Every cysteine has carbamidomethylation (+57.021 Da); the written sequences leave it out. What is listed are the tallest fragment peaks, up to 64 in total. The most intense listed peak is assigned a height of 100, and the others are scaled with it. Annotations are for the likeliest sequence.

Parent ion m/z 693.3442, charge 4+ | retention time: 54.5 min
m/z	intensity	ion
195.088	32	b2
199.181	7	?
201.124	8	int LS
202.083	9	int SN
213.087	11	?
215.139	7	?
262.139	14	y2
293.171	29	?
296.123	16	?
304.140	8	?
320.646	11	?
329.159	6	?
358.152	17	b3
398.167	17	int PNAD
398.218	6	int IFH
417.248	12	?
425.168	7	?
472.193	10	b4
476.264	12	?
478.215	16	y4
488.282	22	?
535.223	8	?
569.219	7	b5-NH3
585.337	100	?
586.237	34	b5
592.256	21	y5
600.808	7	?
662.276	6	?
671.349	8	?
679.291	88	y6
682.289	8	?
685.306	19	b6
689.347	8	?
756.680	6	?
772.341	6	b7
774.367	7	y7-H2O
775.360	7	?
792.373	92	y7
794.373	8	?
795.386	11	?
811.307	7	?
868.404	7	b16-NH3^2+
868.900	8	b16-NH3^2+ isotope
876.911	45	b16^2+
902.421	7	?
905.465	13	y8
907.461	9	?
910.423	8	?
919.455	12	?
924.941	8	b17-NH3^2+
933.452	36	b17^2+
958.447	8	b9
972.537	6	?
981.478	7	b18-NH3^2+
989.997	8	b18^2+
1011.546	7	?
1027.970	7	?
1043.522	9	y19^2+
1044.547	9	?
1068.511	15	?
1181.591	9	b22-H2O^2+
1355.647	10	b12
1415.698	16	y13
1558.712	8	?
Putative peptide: GHYNNVSSVIFHPNADLILSNSEDK, 99%
Mods: none
Theoretical neutral mass: 2769.3358 Da
Intensity explained: 58%
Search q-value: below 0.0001
Observed mass: 2769.348 Da
Order not shown by the fragments: G1-H2, S8-V9, I10-H12, P13-D16, S22-E23, D24-K25

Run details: Enzyme used for proteolysis: trypsin. Precursor fragmentation: HCD.